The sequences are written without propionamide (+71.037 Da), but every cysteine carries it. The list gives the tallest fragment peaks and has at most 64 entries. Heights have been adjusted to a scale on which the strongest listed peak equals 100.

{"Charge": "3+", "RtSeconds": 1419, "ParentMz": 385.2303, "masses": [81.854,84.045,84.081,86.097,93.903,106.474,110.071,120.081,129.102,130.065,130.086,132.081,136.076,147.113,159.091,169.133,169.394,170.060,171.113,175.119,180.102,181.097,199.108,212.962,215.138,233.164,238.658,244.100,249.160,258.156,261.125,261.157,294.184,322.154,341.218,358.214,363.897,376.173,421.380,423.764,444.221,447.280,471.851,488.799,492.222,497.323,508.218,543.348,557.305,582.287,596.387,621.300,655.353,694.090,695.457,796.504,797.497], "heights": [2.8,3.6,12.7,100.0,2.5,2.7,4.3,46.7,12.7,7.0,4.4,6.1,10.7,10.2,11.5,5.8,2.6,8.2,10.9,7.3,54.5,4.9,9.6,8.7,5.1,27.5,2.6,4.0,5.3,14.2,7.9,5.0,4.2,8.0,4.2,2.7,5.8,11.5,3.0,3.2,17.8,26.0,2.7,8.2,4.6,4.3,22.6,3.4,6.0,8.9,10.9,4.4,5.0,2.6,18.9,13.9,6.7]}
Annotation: 84.081 -> immonium K-NH3, 86.097 -> immonium L/I, 129.102 -> y1-H2O, 130.086 -> y1-NH3, 147.113 -> y1, 171.113 -> y3^2, 249.160 -> y4^2, 261.125 -> b2, 341.218 -> y3, 363.897 -> prec-CH4SO^3, 447.280 -> y8^2, 497.323 -> y4, 596.387 -> y5, 695.457 -> y6, 796.504 -> y7
Candidate: IM(ox)PTVVRPPK - secure, 99%
Formula: C52H92N14O13S
Calculated mass: 1152.6689 Da
Backbone bonds with an ion: 7 of 9
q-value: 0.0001
From protein: Polyamine-transporting ATPase 13A3 (ATP13A3, E1BG26)
Protein's organism: Bos taurus
Observed mass: 1152.669 Da
Order not fixed by the main ion series: I1-M2

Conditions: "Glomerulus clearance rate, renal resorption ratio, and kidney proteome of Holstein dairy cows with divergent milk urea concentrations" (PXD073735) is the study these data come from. Material from Bos taurus was analysed. Sample conditions: strain: German Holstein; material: kidney cortex and medulla; medium: total mixed ration, 15% crude protein. Protein cleavage by trypsin. Note that the instrument was Q Exactive HF.